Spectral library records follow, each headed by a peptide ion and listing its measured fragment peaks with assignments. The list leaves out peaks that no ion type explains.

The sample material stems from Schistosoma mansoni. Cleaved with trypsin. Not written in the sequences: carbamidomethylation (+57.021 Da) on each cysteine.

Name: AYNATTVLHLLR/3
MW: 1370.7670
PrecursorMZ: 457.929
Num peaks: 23
110.071 27 Imm-H
136.076 100 Imm-Y
158.092 15 y1-17
173.128 6 internal TV-28
175.119 19 y1
199.180 5 internal LL-28
201.123 7 internal TV
207.112 41 a2
223.155 3 internal LH-28
227.175 2 internal LL
235.109 6 b2
251.149 9 internal LH
271.175 2 y2-17
278.112 4 internal YN
288.203 7 y2
364.233 6 internal LHL
401.286 12 y3
521.318 3 y4-17
538.345 31 y4
651.430 34 y5
750.497 15 y6
851.544 22 y7
952.592 14 y8
Certainty: confident, 99%

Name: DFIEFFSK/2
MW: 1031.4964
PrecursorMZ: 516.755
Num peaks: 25
84.045 5 Imm-E-18
84.081 20 Imm-K-17
86.097 100 Imm-L/I
120.081 82 Imm-F
129.102 24 y1-18
130.086 9 y1-17
147.113 17 y1
215.138 5 internal IE-28
233.164 7 internal FI-28
234.145 27 y2
235.107 77 a2
243.133 17 internal IE
245.093 3 b2-18
249.123 7 internal EF-28
261.159 3 internal FI
263.101 11 b2
267.148 5 internal FF-28
277.118 7 internal EF
295.144 3 internal FF
381.213 12 y3
390.203 6 internal FIE
528.281 9 y4
639.312 6 y5-18
657.323 10 y5
770.406 6 y6
Certainty: confident, 99%

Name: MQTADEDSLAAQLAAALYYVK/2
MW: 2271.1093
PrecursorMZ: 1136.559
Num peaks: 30
185.128 17 internal LA
187.071 13 internal AD
201.123 22 internal SL
214.118 18 internal AAA
242.148 20 internal QL
243.079 44 b2-17
245.076 41 internal DE
246.181 21 y2
249.159 14 internal LY-28
256.166 14 internal LAA
260.105 96 b2
277.154 16 internal LY
288.119 16 internal TAD
327.130 15 internal YY
327.203 24 internal LAAA
343.142 46 b3-18
360.102 18 internal DED
361.153 35 b3
384.222 16 internal LAAQ
409.242 48 y3
440.218 22 internal LYY
572.310 100 y4
597.333 13 y11-17^2+
685.393 57 y5
756.431 59 y6
827.463 53 y7
898.509 22 y8
1011.577 50 y9
1210.672 30 y11
1281.698 28 y12
Certainty: confident, 99%